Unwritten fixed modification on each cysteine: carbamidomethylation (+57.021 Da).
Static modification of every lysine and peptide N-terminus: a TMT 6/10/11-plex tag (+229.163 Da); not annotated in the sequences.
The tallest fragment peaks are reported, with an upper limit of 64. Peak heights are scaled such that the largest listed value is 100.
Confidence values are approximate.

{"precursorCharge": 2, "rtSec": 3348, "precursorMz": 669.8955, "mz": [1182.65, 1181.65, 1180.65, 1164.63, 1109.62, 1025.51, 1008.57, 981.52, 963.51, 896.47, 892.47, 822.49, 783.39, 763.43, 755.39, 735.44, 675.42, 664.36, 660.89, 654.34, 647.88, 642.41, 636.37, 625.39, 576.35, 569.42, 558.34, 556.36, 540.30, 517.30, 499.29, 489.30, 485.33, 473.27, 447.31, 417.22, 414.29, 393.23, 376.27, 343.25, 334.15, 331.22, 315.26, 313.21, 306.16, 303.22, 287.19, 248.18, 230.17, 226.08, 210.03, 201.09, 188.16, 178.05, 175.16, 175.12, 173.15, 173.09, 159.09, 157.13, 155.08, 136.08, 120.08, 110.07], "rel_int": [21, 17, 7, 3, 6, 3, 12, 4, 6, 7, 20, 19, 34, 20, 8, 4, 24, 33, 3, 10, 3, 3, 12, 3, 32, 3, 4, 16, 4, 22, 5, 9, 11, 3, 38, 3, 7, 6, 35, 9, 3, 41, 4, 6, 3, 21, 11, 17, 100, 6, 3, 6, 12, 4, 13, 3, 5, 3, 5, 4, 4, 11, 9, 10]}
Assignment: TWFVEAK, almost certain
Molecular formula: C59[13C]8H101N11[15N]2O15; Monoisotopic mass: 1337.7749 Da; Mass error: +1.1 ppm; Share of listed intensity explained: 62%; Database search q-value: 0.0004; Observed mass: 1337.776 Da
Marked peaks: 230.17 -> tag ion, 331.22 -> b1, 447.31 -> y2, 376.27 -> y1, 664.36 -> b3, 576.35 -> y3, 675.42 -> y4, 517.30 -> b2, 303.22 -> a1, 892.47 -> b5, 763.43 -> b4, 822.49 -> y5, 1008.57 -> y6, 636.37 -> a3, 120.08 -> immonium F, 489.30 -> a2, 963.51 -> b6, 201.09 -> internal EA, 499.29 -> b2-18, 159.09 -> immonium W, 558.34 -> y3-18, 735.44 -> a4, 660.89 -> precursor-18^2, 173.09 -> internal EA-28, 306.16 -> internal WF-28, 334.15 -> internal WF

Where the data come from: The protein sample was treated with trypsin for digestion.